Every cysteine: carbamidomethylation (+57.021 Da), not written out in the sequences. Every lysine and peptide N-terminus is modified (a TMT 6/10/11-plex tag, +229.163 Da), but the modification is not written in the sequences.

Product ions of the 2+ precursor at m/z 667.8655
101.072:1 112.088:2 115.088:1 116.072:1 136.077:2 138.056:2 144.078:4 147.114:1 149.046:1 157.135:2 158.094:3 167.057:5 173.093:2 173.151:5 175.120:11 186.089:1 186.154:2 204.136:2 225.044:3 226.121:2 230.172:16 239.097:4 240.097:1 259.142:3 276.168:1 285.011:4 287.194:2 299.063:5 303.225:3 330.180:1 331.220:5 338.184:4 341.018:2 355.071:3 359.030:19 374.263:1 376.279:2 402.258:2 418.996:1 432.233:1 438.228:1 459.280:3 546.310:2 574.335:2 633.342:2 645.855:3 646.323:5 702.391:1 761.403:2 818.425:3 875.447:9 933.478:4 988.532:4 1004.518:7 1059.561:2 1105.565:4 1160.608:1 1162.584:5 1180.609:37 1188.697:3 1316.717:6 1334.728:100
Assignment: TAGSSQGGLATR 99%
Modifications: only the fixed ones
Formula: C51[13C]4H96N17[15N]O20
Calculated mass: 1333.7153 Da
Error: +0.9 ppm
Intensity explained: 56%
Bonds covered: 11 of 11
Protein: CYTH domain-containing protein (H16_A3323, Q0K6H9)
Position in protein: 69-80
Organism: Cupriavidus necator
Neutral mass: 1333.716 Da
Peak labels: 1334.728 (prec), 230.172 (whole tag), 175.120 (y1), 875.447 (b8), 1004.518 (y11), 331.220 (b1), 933.478 (y10), 988.532 (b9), 818.425 (b7), 158.094 (y1-NH3), 259.142 (y2-NH3), 303.225 (a1), 459.280 (b3), 1059.561 (b10), 112.088 (Imm-R-NH3), 633.342 (b5), 546.310 (b4), 402.258 (b2), 574.335 (y6), 761.403 (b6), 101.072 (Imm-Q), 374.263 (a2), 330.180 (y3-NH3), 1160.608 (b11), 702.391 (y7), 276.168 (y2)

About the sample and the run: Organism of origin: Cupriavidus necator H16. Recorded for this sample: strain: H16; material: cells. Digestion was done with trypsin. The peptides were measured on Q Exactive. Peaks come from MaxQuant's processed lists, in which most multiply charged fragments are given as 1+.